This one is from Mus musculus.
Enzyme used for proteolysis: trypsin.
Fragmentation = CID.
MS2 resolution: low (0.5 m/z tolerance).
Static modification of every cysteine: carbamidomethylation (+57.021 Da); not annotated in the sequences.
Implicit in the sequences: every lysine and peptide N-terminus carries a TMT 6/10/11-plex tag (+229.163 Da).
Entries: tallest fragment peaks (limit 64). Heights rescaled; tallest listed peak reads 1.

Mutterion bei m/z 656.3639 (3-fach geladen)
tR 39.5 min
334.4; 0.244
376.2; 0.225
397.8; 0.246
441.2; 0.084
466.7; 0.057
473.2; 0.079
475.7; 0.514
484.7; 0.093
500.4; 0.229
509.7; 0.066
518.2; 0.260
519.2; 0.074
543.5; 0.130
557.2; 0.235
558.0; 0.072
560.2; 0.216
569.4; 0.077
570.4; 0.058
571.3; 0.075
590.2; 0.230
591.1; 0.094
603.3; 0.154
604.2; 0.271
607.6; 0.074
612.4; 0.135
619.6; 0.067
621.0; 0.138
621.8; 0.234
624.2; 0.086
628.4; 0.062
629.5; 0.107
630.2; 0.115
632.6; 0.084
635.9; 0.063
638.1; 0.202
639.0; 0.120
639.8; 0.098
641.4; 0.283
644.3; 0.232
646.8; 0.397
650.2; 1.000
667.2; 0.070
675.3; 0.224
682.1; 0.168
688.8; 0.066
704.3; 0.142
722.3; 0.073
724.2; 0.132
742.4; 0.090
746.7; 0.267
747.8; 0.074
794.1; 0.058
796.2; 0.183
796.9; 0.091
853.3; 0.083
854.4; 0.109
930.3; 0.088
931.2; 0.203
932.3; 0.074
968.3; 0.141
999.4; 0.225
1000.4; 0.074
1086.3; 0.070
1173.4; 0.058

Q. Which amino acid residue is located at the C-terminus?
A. K (lysine).

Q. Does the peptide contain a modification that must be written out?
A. The answer is no.

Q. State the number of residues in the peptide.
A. 14 residues long.

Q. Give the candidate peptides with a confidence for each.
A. CAVPHSSPNLAEVK (almost certain, 99%)

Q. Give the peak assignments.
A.
  376.2 y1
  397.8 b5 2+
  441.2 b6 2+
  475.7 b7-H2O 2+
  484.7 b7 2+
  500.4 y7 2+
  560.2 b3
  590.2 b9 2+
  604.2 y3
  646.8 b10 2+
  650.2 precursor-H2O 3+
  675.3 y4
  704.3 y11 2+
  746.7 b12 2+
  794.1 b5
  796.2 b13 2+
  968.3 b7
  999.4 y7
  1000.4 y7 13C
  1173.4 y9

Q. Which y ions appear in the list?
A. y1, y3, y4, y7, y9 and y11.

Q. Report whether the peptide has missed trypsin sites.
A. The peptide contains none.

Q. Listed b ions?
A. b3, b5, b6, b7, b9, b10, b12 and b13.

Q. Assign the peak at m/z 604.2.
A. The signal at m/z 604.2 is annotated y3: the last 3 residues (EVK), charge 1+.